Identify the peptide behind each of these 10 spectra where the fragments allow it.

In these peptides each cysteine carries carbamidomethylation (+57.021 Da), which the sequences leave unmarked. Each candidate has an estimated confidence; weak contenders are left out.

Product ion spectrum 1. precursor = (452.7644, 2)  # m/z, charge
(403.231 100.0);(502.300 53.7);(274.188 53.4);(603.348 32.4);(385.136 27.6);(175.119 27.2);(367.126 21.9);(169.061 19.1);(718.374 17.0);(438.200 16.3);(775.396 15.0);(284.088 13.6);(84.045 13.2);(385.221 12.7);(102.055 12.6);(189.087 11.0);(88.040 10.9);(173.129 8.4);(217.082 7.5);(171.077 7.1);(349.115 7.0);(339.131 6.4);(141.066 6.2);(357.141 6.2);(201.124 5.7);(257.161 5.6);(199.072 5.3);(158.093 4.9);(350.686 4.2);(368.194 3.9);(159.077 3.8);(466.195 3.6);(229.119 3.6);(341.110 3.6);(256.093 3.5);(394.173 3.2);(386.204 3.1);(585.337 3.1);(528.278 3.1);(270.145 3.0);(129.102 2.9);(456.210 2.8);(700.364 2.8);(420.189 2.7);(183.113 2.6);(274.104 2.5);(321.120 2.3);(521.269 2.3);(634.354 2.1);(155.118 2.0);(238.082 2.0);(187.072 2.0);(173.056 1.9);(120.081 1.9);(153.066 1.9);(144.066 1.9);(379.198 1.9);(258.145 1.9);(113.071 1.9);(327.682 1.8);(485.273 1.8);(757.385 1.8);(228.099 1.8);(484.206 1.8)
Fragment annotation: no ion series assigned
Candidate: unassigned
Measured neutral mass: 903.514 Da

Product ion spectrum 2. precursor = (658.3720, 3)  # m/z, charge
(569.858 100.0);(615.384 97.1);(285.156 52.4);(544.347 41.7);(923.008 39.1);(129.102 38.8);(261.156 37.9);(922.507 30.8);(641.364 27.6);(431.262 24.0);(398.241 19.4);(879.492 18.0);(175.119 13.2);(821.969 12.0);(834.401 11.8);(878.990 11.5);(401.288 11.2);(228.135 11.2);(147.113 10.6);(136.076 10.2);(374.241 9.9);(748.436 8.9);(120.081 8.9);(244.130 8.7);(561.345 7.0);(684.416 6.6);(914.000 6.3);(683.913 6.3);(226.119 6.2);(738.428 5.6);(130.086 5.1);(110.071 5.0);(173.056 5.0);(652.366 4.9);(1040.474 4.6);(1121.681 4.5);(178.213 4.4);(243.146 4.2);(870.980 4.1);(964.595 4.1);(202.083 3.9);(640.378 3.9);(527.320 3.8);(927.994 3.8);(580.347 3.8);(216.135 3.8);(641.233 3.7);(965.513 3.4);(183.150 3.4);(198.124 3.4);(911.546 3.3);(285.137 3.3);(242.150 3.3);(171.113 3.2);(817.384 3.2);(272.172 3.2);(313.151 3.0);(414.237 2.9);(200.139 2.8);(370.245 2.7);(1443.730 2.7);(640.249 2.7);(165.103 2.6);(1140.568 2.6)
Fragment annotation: no ion series assigned
Candidate: not identified
Measured neutral mass: 1972.094 Da

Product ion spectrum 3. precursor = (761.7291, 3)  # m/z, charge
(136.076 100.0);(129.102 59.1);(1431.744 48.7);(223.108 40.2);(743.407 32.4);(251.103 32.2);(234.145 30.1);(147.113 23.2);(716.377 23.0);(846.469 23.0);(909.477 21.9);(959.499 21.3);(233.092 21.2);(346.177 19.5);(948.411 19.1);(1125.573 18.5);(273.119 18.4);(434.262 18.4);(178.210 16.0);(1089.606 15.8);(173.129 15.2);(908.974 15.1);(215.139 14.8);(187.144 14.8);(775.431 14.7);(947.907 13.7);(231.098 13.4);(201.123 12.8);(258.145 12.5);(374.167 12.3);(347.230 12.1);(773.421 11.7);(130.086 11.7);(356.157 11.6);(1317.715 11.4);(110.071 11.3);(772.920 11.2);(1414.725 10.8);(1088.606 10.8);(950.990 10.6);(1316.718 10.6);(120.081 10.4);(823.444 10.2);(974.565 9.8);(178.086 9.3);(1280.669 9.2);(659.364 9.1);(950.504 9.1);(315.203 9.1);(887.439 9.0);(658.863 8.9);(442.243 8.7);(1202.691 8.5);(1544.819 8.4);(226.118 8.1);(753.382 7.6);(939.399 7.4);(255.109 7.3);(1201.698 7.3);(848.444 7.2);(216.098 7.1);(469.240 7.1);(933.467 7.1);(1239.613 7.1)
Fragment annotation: no ion series assigned
Candidate: no reliable match
Measured neutral mass: 2282.165 Da

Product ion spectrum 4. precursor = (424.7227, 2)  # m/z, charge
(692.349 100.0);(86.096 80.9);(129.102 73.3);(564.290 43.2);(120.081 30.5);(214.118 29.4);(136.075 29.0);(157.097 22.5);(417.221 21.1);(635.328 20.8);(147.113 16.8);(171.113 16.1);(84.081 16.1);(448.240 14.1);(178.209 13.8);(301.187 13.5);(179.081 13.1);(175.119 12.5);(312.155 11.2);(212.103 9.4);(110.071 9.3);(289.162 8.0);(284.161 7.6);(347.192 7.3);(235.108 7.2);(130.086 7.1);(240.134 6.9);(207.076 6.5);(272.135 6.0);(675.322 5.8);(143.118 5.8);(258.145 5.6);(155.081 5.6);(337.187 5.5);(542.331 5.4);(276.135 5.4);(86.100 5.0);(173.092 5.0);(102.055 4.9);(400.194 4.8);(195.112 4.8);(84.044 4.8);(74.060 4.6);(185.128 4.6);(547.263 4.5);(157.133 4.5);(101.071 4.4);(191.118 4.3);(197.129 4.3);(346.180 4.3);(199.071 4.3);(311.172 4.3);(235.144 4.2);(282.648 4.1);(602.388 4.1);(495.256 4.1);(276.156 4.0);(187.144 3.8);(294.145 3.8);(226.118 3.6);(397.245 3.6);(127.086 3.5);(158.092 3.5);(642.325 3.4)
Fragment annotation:
| m/z | ion |
|---|---|
| 175.119 | y1 |
| 289.162 | y2 |
| 417.221 | y3 |
| 564.290 | y4 |
| 282.648 | y4^2 |
| 635.328 | y5 |
| 692.349 | y6 |
| 284.161 | b3 |
| 158.092 | y1-NH3 |
| 272.135 | y2-NH3 |
| 400.194 | y3-NH3 |
| 547.263 | y4-NH3 |
| 675.322 | y6-NH3 |
| 195.112 | b2-H2O |
| 185.128 | a2 |
| 276.135 | FQ internal |
| 84.044 | imm. Q-NH3 |
| 86.096 | imm. L/I |
| 101.071 | imm. Q |
| 120.081 | imm. F |
Candidate: (+42.01)-LGAFQNR as its M+1 isotope
Confidence: 90%
Modifications: acetylation on the N-terminus
Formula: C37H58N12O11
Calculated monoisotopic mass: 846.4348 Da
Cleavages seen: 6 of 6
Measured neutral mass: 847.431 Da (M+1 peak)

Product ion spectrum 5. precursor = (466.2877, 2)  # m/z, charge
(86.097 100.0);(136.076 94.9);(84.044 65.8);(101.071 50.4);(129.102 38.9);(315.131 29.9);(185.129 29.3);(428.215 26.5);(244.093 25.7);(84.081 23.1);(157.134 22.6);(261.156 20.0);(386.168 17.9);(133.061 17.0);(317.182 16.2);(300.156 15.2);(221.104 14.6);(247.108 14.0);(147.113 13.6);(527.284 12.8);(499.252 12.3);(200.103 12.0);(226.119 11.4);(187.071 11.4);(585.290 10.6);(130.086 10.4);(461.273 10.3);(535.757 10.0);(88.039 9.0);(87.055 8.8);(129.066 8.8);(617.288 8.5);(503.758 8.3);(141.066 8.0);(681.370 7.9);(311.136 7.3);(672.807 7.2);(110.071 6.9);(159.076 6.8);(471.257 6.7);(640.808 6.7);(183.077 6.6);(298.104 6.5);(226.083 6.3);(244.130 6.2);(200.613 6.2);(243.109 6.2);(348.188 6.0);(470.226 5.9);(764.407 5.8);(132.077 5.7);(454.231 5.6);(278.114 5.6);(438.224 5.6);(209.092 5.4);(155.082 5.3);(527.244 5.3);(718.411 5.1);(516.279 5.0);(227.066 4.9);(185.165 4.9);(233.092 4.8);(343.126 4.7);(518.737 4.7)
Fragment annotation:
| m/z | ion |
|---|---|
| 147.113 | y1 |
| 261.156 | y2 |
| 348.188 | y3 |
| 129.102 | y1-H2O |
| 130.086 | y1-NH3 |
| 244.130 | y2-NH3 |
| 226.119 | b2-NH3 |
| 84.081 | imm. K-NH3 |
| 86.097 | imm. L/I |
| 87.055 | imm. N |
Candidate: KNLKVSNK as its M+1 isotope
Confidence: 70%
Other contenders: KN(+0.98)LKVSNK - 20%
Deamidation and a 13C precursor both add about 1 Da.
Measured neutral mass: 930.561 Da (M+1 peak)

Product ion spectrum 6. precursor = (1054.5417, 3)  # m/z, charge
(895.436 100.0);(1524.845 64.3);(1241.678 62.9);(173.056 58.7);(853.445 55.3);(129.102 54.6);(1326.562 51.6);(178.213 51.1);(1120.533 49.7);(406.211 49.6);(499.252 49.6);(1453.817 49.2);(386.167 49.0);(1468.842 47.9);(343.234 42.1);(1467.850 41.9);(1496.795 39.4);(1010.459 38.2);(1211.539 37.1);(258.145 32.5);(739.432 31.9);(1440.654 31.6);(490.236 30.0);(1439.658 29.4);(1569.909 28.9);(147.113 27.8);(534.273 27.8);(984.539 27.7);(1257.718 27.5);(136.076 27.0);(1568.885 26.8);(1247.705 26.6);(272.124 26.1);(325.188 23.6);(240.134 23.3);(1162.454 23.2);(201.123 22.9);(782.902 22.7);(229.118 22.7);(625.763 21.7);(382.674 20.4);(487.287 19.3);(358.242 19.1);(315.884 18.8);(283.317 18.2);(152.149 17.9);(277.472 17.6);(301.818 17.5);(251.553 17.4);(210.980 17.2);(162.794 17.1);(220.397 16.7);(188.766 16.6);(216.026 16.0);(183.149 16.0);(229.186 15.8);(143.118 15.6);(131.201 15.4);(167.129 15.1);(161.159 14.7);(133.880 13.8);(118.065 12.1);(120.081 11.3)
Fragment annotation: no ion series assigned
Candidate: no confident match
Measured neutral mass: 3160.603 Da

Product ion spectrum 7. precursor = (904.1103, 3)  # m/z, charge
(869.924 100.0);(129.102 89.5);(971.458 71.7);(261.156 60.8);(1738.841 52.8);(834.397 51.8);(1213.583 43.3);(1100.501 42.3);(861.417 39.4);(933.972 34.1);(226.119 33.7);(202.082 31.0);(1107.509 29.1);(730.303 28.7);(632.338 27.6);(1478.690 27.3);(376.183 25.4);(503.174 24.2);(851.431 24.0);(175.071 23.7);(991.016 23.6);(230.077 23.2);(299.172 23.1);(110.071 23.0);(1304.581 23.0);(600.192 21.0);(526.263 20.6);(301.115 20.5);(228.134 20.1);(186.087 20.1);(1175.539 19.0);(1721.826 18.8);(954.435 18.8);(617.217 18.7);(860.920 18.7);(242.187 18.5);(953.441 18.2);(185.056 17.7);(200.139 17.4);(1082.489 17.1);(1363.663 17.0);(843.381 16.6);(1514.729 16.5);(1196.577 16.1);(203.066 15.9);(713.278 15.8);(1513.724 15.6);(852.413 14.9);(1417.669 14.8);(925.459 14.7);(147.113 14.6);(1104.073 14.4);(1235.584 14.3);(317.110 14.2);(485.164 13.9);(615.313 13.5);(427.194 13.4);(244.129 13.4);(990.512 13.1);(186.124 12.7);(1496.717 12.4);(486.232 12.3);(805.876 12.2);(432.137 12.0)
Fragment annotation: no ion series assigned
Candidate: no confident match
Measured neutral mass: 2709.309 Da

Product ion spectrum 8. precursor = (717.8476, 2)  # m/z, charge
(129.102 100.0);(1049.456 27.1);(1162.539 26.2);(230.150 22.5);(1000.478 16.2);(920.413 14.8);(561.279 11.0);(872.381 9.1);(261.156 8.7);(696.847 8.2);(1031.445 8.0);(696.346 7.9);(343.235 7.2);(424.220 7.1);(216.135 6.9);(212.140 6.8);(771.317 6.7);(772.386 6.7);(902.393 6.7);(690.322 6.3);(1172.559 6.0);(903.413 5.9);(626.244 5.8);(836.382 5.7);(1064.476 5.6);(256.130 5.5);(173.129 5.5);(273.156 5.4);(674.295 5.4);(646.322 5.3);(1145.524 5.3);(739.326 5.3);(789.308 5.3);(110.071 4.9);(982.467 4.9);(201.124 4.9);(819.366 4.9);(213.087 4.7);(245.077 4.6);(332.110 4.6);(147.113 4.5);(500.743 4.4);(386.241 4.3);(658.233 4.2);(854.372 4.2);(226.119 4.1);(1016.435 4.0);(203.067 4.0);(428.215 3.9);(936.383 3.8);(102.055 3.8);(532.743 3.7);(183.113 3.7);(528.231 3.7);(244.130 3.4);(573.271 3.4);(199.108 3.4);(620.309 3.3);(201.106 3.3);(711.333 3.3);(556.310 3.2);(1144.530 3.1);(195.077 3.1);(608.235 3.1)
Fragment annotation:
| m/z | ion |
|---|---|
| 147.113 | y1 |
| 261.156 | y2 |
| 424.220 | y3 |
| 561.279 | y4 |
| 690.322 | y5 |
| 819.366 | y6 |
| 920.413 | y7 |
| 1049.456 | y8 |
| 1162.539 | y9 |
| 129.102 | y1-H2O |
| 244.130 | y2-NH3 |
| 1031.445 | y8-H2O |
| 1144.530 | y9-H2O |
| 1145.524 | y9-NH3 |
| 102.055 | imm. E |
| 110.071 | imm. H |
Candidate: (+42.01)-TKIETEEHYNK as its M+1 isotope
Confidence: 99%
Modifications: acetylation on the N-terminus
Formula: C62H96N16O23
Calculated monoisotopic mass: 1432.6834 Da
Cleavages seen: 9 of 10
Measured neutral mass: 1433.681 Da (M+1 peak)

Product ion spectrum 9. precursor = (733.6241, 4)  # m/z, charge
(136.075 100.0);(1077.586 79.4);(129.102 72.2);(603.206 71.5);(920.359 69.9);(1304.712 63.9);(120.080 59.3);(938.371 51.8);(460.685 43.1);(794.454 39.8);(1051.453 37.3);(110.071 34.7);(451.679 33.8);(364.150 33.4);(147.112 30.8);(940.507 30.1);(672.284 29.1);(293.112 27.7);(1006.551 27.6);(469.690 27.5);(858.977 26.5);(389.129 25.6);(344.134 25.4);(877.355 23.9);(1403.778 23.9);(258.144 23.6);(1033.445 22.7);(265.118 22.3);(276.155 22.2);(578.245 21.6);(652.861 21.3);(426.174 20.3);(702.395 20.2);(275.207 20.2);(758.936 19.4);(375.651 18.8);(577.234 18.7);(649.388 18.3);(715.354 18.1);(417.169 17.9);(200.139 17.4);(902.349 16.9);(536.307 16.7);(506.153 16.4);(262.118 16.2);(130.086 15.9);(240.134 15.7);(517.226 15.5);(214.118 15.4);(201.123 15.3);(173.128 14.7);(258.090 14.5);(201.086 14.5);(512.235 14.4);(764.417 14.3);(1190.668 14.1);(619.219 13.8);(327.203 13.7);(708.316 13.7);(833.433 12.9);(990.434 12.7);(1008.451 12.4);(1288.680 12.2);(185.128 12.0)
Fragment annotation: no ion series assigned
Candidate: no confident match
Measured neutral mass: 2930.467 Da

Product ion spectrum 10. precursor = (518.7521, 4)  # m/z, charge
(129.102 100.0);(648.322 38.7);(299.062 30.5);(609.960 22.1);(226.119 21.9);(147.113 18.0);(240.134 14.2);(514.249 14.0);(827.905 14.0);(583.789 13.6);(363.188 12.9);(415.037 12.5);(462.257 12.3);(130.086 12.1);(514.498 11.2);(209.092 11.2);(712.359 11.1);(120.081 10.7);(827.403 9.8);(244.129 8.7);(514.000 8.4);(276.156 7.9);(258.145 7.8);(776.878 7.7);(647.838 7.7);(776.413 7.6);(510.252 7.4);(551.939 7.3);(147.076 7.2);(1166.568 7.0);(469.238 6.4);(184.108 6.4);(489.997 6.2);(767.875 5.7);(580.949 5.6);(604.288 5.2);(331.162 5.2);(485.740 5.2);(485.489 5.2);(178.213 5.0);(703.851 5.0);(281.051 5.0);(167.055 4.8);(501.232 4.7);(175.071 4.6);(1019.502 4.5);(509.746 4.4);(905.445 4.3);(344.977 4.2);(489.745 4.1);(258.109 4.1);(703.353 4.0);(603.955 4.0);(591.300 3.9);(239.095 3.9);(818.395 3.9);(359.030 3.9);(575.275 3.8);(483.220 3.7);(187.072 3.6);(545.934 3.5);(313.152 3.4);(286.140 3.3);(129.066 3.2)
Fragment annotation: no ion series assigned
Candidate: unassigned
Measured neutral mass: 2070.979 Da

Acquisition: Sample species: Borreliella burgdorferi. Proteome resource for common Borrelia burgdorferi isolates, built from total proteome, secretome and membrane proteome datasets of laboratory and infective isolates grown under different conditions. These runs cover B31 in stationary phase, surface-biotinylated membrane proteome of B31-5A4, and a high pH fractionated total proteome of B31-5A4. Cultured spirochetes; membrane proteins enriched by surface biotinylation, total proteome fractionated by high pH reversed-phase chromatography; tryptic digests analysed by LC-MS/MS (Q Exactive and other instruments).